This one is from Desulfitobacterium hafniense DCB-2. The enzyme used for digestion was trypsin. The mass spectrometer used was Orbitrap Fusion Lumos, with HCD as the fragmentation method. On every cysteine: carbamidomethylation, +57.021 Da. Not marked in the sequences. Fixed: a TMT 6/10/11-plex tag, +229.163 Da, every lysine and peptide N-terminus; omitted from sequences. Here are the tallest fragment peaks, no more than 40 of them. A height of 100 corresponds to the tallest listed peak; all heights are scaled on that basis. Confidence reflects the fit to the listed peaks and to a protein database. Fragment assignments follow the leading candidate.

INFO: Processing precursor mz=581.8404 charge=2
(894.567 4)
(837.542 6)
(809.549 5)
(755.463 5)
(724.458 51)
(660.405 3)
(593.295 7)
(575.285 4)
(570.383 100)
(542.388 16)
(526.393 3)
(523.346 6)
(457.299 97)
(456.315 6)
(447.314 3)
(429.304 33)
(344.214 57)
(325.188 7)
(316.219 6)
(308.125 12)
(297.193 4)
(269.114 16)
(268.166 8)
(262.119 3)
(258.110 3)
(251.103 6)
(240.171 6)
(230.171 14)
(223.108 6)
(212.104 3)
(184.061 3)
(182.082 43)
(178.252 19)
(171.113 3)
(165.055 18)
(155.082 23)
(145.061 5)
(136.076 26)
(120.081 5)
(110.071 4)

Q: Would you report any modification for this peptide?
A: Modifications to report: none.

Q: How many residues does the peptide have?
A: 9 amino acid residues.

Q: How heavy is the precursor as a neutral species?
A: Subtract 1.00728 from the m/z and multiply the result by 2: 1161.666 Da.

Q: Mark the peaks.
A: imm(Y) 136.076, int(GS) 145.061, int(PG) 155.082, int(GL) 171.113, y1+ 182.082, whole tag 230.171, y2-H2O+ 251.103, int(LPG) 268.166, y2+ 269.114, y3-H2O+ 308.125, a1+ 316.219, int(PGLG) 325.188, b1+ 344.214, a2+ 429.304, b2+ 457.299, a3+ 542.388, b3+ 570.383, y6-H2O+ 575.285, y6+ 593.295, b5+ 724.458, a6+ 809.549, b6+ 837.542, b7+ 894.567

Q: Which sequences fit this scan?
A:
1) NLLPGLGSY	99%

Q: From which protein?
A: Chorismate synthase (aroC, B8FQ92), residues 218 to 226.

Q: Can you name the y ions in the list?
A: y1, y2 and y6.